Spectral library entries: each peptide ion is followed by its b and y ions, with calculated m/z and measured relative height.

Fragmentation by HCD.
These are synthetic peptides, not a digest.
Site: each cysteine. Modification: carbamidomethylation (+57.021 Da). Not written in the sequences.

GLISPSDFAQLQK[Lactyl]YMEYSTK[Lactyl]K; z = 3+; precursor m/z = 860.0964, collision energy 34
1121.518 999 = y8
958.455 696 = y7
1321.634 681 = y9
535.309 658 = y4
827.415 600 = y6
147.113 561 = y1
698.372 525 = y5
347.229 507 = y2
371.229 488 = b4
171.113 454 = b2
448.277 421 = y3
284.197 354 = b3
1449.693 202 = y10
1104.530 197 = y17^2
888.446 165 = b9
1562.777 165 = y11
1257.647 145 = b12

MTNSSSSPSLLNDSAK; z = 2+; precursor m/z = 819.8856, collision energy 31
944.505 999 = y9
534.252 551 = y5
647.336 456 = y6
1118.569 436 = y11
1031.537 312 = y10
1205.601 260 = y12
147.113 195 = y1
847.452 182 = y8
420.209 175 = y4
1292.633 171 = y13
305.182 156 = y3
233.095 155 = b2
347.138 152 = b3
472.756 90 = y9^2
992.435 88 = b10
695.266 61 = b7
1406.676 52 = y14
218.150 44 = y2
434.170 38 = b4
521.202 26 = b5
760.420 19 = y7
792.319 11 = b8

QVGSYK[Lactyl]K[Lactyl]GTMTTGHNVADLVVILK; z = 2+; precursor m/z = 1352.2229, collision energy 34
260.197 999 = y2
147.113 983 = y1
373.281 813 = y3
535.251 503 = b5
228.134 469 = b2
472.349 439 = y4
372.188 340 = b4
285.156 298 = b3